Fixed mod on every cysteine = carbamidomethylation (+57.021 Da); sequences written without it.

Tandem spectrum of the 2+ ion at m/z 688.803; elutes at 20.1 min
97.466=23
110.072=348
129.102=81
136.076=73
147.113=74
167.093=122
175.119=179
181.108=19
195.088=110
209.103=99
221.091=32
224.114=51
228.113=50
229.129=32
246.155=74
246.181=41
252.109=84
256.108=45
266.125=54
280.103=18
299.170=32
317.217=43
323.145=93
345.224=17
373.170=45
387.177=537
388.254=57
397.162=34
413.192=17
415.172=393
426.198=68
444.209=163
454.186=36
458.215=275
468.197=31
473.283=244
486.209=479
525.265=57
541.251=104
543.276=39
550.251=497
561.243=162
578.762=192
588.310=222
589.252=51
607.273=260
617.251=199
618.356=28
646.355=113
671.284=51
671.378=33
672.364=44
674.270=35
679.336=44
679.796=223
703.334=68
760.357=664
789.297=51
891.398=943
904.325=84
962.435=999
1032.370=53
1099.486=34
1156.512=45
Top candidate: YGGHAMGDDQVAR (0.99)
Mods: none | Molecular formula: C56H85N19O20S | Matched intensity: 85% | Bond coverage: 12 of 12 | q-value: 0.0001 | Measured neutral mass: 1375.591 Da | Order not shown by the fragments: none
What each peak is:
H immonium 110.072
Y immonium 136.076
int GH-CO 167.093
y1+ 175.119
int HA-CO 181.108
int GH 195.088
int HA 209.103
b2+ 221.091
y2-NH3+ 229.129
y2+ 246.155
int GGH 252.109
int GHA 266.125
int QVA 299.170
int GGHA 323.145
y3+ 345.224
a4+ 387.177
b4-H2O+ 397.162
b4+ 415.172
a5+ 458.215
b5-H2O+ 468.197
y4+ 473.283
b5+ 486.209
y10-H2O++ 541.251
y10++ 550.251
y11++ 578.762
y5+ 588.310
a6+ 589.252
y12++ 607.273
b6+ 617.251
b7+ 674.270
parent-H2O++ 679.796
y6+ 703.334
y7+ 760.357
b8+ 789.297
y8+ 891.398
b9+ 904.325
y9+ 962.435
y10+ 1099.486
y11+ 1156.512

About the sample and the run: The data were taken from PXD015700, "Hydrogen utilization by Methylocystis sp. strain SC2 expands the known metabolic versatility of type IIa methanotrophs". The specimen is from Methylocystis hydrogenophila. Conditions of this sample: strain: SC2; material: cells. Enzyme used for proteolysis: trypsin. These spectra were measured on Q Exactive.